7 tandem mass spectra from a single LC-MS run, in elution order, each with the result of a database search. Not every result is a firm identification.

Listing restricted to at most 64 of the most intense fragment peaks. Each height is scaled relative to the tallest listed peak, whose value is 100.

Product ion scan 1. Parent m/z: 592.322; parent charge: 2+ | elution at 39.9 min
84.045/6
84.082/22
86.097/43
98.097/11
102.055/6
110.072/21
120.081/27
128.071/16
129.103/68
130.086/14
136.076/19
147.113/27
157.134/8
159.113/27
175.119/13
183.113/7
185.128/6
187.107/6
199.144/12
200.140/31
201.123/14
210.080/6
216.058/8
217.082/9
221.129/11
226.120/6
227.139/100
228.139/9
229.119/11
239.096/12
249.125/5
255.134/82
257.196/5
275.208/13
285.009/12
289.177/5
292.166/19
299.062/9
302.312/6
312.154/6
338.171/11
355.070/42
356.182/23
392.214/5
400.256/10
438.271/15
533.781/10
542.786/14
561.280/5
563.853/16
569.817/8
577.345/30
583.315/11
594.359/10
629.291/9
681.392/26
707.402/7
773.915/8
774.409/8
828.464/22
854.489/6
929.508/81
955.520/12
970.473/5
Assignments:
147.11	y1 +K
275.21	y2 +K
438.27	y3 +Y
594.36	y5 +GV
681.39	y6 +S
828.46	y7 +F
929.51	y8 +T
255.13	b2 +(+26)-VE
356.18	b3 +T
129.10	y1-H2O
130.09	y1-NH3
257.20	y2-H2O
338.17	b3-H2O
629.29	b6-H2O
98.10	a1
227.14	a2
583.32	precursor-H2O(2+)
221.13	internal TF-CO
249.13	internal TF
292.17	internal YK
84.05	imm E-H2O
84.08	imm K-NH3
102.06	imm E
120.08	imm F
136.08	imm Y
Proposed peptide: (+26)-VETFSGVYKK (75%)
Neutral mass: 1182.629 Da

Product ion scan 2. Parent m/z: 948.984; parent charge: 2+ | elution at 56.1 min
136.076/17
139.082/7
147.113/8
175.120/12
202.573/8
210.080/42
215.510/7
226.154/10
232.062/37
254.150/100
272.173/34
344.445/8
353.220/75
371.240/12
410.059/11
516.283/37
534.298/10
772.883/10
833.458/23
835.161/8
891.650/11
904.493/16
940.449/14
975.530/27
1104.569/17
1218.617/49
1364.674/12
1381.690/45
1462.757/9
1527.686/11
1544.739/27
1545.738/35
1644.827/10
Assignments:
175.12	y1 +R
272.17	y2 +P
371.24	y3 +V
534.30	y4 +Y
833.46	y7 +GNK
904.49	y8 +A
975.53	y9 +A
1104.57	y10 +E
1218.62	y11 +N
1381.69	y12 +Y
1544.74	y13 +Y
772.88	y13(2+)
254.15	b2 +(+26)-IN
353.22	b3 +V
516.28	b4 +Y
1364.67	y12-NH3
226.15	a2
136.08	imm Y
1545.74	y13 M+1
Proposed peptide: (+26)-INVYYNEAAGNKYVPR (90%)
Explained intensity: 75%
Backbone bonds with an ion: 12 of 15
Source protein: Tubulin beta-2A chain (Tubb2a, Q7TMM9)
Taxon: Mus musculus
Neutral mass: 1895.953 Da

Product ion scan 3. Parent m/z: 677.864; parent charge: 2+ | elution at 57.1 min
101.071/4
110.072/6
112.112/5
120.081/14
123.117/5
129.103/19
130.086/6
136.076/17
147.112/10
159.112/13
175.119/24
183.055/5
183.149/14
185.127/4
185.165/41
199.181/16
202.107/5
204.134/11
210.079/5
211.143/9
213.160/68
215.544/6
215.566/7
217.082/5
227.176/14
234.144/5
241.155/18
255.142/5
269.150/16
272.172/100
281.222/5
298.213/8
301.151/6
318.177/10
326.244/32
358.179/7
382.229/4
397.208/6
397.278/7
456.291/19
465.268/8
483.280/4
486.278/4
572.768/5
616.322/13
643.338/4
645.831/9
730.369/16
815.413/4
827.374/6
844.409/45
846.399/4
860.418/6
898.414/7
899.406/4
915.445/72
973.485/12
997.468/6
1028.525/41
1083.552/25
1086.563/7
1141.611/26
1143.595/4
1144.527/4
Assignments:
175.12	y1 +R
272.17	y2 +P
973.49	y8
1086.56	y9 +L
269.15	b2 +(+26)-EL
382.23	b3 +L
483.28	b4 +T
1083.55	b9
255.14	y2-NH3
465.27	b4-H2O
241.16	a2
Proposed peptide: (+26)-ELLTLDEKDPR (70%)
Neutral mass: 1353.713 Da

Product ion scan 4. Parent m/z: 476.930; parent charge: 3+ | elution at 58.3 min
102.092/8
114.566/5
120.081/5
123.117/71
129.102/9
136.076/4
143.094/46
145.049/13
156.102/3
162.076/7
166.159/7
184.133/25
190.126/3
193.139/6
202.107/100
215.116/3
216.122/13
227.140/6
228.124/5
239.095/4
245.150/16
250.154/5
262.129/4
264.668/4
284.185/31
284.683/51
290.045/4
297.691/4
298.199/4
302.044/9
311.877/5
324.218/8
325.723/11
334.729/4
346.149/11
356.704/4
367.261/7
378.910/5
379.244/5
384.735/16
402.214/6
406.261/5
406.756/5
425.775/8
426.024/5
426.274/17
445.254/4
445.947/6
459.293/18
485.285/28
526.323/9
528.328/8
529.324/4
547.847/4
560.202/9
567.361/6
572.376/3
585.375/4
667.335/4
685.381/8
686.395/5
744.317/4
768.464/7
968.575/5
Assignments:
459.29	y4
572.38	y5 +I
560.20	b4
744.32	b6 +IA
129.10	y1-H2O
Proposed peptide: (ac)-VC(cam)EEIAIIPSKK (40%)
Neutral mass: 1427.768 Da

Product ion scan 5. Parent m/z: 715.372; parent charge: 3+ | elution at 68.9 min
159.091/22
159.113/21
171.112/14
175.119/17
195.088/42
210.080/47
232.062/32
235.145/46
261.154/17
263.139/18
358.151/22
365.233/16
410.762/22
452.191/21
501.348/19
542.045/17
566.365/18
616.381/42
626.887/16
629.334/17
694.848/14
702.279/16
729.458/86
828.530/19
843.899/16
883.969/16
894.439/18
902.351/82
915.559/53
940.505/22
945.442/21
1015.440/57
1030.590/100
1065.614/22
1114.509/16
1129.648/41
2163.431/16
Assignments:
501.35	y4
616.38	y5 +D
729.46	y6 +L
365.23	y6(2+)
828.53	y7 +V
915.56	y8 +S
1030.59	y9 +D
1129.65	y10 +V
195.09	b2 +GH
358.15	b3 +Y
702.28	b6 +TE(cam)G
902.35	b8 +AE
1015.44	b9 +L
1114.51	b10 +V
Proposed peptide: GHYTE(cam)GAELVDSVLDVVRK (60%); or GHYTEGAE(cam)LVDSVLDVVRK (10%)
These differ only in where the modification sits.
Neutral mass: 2143.094 Da

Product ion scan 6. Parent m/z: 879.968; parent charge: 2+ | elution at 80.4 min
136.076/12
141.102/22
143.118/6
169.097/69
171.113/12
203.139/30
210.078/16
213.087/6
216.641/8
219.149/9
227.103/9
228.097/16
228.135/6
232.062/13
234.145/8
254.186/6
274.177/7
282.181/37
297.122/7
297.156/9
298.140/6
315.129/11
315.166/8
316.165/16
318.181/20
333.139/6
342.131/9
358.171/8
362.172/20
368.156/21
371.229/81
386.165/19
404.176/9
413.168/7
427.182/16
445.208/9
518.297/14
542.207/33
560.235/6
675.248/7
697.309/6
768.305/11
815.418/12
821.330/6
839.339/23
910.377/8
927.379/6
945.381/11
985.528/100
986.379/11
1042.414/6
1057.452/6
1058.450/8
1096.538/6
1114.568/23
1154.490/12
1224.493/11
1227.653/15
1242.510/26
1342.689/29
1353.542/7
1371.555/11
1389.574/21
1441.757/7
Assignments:
985.53	y8
1114.57	y9 +E
1227.65	y10 +L
1342.69	y11 +D
1441.76	y12 +V
171.11	b2 +AV
318.18	b3 +F
143.12	a2
362.17	internal FVD
Proposed peptide: AVFVDLEPTVID(cam)EVR (20%); or AVFVDLEPTVIDE(cam)VR (15%)
These differ only in where the modification sits.
Neutral mass: 1757.921 Da

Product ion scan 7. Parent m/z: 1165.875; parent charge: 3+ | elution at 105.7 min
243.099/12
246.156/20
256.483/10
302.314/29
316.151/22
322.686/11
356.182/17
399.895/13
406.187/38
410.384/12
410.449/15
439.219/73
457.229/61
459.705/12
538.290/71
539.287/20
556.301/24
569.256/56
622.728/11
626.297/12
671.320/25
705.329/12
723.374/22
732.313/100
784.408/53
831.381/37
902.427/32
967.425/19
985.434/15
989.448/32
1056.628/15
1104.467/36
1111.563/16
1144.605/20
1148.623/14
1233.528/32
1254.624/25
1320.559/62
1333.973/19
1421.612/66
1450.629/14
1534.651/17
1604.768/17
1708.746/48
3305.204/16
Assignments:
246.16	y2 +AR
406.19	y3 +C(cam)
569.26	y4 +Y
732.31	y5 +Y
831.38	y6 +V
902.43	y7 +A
989.45	y8 +S
1104.47	y9 +D
1233.53	y10 +E
1320.56	y11 +S
1421.61	y12 +T
316.15	internal TVD
Proposed peptide: ATM(ox)TVDKSSSTAYMELARLTSEDSAVYYC(cam)AR selected as M+2 (60%); or ATMTVDKSSSTAYM(ox)ELARLTSEDSAVYYC(cam)AR selected as M+2 (30%)
These differ only in where the modification sits.
Neutral mass: 3494.603 Da (M+2 peak)

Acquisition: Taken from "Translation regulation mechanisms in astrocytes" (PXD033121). The sample was prepared from Mus musculus. Astrocyte polyribosome-associated proteins were identified by translating ribosome affinity purification (anti-GFP pull-down) from brains of BacTRAP mice expressing eGFP-tagged ribosomal protein L10a in astrocytes (Aldh1l1 promoter). Wild-type mouse brains processed the same way serve as negative controls; five biological replicates per genotype. Digestion protease: trypsin. Spectra were acquired by HCD fragmentation; the instrument was Q Exactive HF.